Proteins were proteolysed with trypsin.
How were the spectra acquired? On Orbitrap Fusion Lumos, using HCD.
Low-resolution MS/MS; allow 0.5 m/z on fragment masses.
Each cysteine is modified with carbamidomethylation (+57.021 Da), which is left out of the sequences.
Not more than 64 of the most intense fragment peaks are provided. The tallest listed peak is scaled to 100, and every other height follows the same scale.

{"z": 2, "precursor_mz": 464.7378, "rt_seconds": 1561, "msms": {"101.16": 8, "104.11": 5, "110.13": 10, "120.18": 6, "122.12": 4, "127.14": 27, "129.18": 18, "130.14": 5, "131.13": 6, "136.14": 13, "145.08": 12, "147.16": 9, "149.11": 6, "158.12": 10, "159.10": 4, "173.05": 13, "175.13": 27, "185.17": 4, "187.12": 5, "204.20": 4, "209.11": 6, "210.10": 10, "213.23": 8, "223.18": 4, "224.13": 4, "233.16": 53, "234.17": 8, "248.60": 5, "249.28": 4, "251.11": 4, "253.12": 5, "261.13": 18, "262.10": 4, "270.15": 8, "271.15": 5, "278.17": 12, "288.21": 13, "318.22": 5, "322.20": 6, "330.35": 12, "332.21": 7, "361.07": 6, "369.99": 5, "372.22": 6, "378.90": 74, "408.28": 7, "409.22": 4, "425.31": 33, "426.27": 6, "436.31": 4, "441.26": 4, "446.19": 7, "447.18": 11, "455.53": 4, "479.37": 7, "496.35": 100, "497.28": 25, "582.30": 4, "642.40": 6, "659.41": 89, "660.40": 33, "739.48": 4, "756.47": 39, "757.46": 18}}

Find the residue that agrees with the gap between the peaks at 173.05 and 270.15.
Observed difference: 97.10. Matching residue: proline (P). Residue mass: 97.05.

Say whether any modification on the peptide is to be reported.
No, nothing to report.

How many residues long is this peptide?
A total of 8 residues.

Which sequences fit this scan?
GDPYAHLR, 0.99

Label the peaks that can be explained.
{"y1": 175.13, "y2": 288.21, "y3": 425.31, "y4": 496.35, "y5": 659.41, "y5^2+": 330.35, "y6": 756.47, "y6^2+": 378.90, "y7^2+": 436.31, "b2": 173.05, "b3": 270.15, "y1-17": 158.12, "y3-17": 408.28, "y4-17": 479.37, "y5-17": 642.40, "y6-17": 739.48, "a2": 145.08, "immonium H": 110.13, "immonium Y": 136.14, "y3 isotope": 426.27, "y4 isotope": 497.28, "y5 isotope": 660.40, "y6 isotope": 757.46}

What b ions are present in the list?
b2 and b3.

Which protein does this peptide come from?
Uncharacterized protein (Tb06.3A7.1244, Q585A6), residues 147 to 154.